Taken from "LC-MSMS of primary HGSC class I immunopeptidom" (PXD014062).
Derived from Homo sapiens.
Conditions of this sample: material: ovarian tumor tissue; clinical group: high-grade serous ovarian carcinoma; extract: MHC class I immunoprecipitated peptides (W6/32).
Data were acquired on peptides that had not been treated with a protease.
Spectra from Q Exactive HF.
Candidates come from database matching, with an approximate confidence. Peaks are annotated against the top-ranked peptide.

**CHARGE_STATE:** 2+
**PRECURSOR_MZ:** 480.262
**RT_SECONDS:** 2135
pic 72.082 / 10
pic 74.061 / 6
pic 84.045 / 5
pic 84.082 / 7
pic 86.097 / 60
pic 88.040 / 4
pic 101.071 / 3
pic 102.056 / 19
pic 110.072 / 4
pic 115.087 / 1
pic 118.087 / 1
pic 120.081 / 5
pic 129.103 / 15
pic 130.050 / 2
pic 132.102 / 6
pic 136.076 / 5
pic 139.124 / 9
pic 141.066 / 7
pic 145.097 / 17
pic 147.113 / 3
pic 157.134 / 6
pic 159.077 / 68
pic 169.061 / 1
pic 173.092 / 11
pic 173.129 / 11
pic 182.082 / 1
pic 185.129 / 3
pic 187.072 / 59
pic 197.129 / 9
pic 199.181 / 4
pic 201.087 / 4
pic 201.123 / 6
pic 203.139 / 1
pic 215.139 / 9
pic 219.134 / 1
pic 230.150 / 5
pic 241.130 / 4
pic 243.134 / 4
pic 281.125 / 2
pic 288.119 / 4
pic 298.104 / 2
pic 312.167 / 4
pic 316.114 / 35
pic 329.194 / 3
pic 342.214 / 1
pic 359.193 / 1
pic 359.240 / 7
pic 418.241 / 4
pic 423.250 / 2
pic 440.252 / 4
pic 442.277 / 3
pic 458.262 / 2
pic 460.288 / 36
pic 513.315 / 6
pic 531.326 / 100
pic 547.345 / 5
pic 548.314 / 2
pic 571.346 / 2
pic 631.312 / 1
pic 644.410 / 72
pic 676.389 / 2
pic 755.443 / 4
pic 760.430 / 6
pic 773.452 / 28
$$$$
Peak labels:
m/z 74.061: immonium T
m/z 84.045: immonium E-H2O
m/z 86.097: immonium L/I
m/z 88.040: a1
m/z 102.056: immonium E
m/z 132.102: y1
m/z 145.097: internal AT-CO
m/z 159.077: a2
m/z 169.061: b2-H2O
m/z 173.092: internal AT
m/z 185.129: y2-H2O
m/z 187.072: b2
m/z 201.087: internal AE
m/z 203.139: y2
m/z 215.139: internal EL-CO
m/z 243.134: internal EL
m/z 288.119: a3
m/z 298.104: b3-H2O
m/z 316.114: b3
m/z 329.194: internal ATR
m/z 342.214: y3-NH3
m/z 359.240: y3
m/z 442.277: y4-H2O
m/z 460.288: y4
m/z 513.315: y5-H2O
m/z 531.326: y5
m/z 644.410: y6
m/z 755.443: y7-H2O
m/z 773.452: y7
Likeliest peptide: DAELATRAL
Match confidence: 0.50
Alternative assignments: DAELATRAI (prob. 0.50)